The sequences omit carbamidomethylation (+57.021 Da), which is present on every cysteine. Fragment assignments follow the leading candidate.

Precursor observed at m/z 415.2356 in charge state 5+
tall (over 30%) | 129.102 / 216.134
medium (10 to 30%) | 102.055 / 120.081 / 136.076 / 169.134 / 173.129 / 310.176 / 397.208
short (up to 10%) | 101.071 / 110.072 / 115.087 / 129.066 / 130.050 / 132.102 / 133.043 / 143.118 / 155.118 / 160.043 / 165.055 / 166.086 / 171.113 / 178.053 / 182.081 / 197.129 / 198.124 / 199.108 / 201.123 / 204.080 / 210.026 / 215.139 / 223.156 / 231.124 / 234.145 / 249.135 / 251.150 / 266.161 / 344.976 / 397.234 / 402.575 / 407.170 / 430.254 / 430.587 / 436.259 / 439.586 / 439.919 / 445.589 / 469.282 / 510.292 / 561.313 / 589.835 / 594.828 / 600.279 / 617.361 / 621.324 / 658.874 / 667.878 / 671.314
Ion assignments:
m/z 182.081: y1 +Y
m/z 310.176: y2 +K
m/z 397.208: y3 +S
m/z 199.108: y3++
m/z 510.292: y4 +I
m/z 266.161: b2 +KH
m/z 617.361: b11++
m/z 667.878: b12++ +T
m/z 445.589: b12+++
m/z 621.324: y5-H2O
m/z 249.135: b2-NH3
m/z 658.874: b12-H2O++
m/z 102.055: E immonium
m/z 110.072: H immonium
m/z 136.076: Y immonium
Likeliest peptide: KHTVRAEKSPVTVEISKY (prob. 90%)
PTMs: none | Elemental formula: C92H154N26O28 | Precursor error: -0.5 ppm | Backbone bonds with an ion: 7 of 17 | Precursor neutral mass: 2071.142 Da

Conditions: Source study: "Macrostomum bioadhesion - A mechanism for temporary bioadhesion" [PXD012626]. The sample material stems from Macrostomum lignano. Conditions of this sample: strain: DV1; material: adhesive footprints. Enzyme: chymotrypsin. Acquisition details: instrument Q Exactive, fragmentation HCD.